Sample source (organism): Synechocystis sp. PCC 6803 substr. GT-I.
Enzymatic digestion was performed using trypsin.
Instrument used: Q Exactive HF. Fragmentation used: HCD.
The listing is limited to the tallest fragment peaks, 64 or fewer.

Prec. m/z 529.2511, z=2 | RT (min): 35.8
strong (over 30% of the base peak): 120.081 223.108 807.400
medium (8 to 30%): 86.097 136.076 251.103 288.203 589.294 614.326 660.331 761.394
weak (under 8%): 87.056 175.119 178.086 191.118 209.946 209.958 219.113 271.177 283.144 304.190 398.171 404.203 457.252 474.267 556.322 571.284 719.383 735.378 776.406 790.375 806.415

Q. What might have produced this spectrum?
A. YAYEGADIR [0.98]

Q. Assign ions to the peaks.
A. 175.12 y1 | 288.20 y2 | 474.27 y4 | 660.33 y6 | 398.17 b3 | 271.18 y2-NH3 | 86.10 imm. L/I | 136.08 imm. Y

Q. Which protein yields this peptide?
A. Slr5078 protein (slr5078, Q6ZEQ2), residues 266 to 274.

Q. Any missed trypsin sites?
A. No missed sites.